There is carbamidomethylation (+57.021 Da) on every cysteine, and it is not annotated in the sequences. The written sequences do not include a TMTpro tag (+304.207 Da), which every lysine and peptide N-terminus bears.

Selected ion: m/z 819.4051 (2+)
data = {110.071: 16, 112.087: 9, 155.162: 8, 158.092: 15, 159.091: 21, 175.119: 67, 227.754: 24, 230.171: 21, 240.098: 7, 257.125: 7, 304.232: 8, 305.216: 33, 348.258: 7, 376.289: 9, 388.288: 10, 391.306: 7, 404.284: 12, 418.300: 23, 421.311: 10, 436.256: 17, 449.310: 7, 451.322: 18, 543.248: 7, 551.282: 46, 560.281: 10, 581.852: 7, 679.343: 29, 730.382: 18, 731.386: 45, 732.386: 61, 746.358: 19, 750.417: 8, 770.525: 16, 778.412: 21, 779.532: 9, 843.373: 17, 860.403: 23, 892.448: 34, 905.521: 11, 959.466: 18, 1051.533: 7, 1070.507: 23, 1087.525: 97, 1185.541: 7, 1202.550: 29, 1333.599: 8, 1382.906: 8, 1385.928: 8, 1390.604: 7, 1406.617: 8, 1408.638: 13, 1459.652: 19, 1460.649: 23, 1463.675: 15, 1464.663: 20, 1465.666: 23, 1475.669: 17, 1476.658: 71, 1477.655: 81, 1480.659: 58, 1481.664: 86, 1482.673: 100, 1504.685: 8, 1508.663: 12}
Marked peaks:
175.119	y_1 +R
560.281	y_4 +QQE
746.358	y_5 +W
860.403	y_6 +N
959.466	y_7 +V
1087.525	y_8 +Q
1202.550	y_9 +D
436.256	b_1 +M
551.282	b_2 +D
679.343	b_3 +Q
778.412	b_4 +V
892.448	b_5 +N
1463.675	b_9
158.092	y_1-NH3
543.248	y_4-NH3
843.373	y_6-NH3
1070.507	y_8-NH3
1185.541	y_9-NH3
750.417	a_4
112.087	imm. R-NH3
159.091	imm. W
305.216	cleaved tag
Possible peptides:
* MDQVNWQQER (0.99)
Mods: only the fixed ones; Matched intensity: 37%; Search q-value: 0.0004; Protein match: HBS1-like protein (HBS1L, Q9Y450); Residues whose order the peaks leave open: Q7-E9

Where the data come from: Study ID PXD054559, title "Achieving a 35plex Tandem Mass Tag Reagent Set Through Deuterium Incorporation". Source species: Homo sapiens. Sample conditions: material: cells. enzyme=trypsin. Fragmentation | HCD.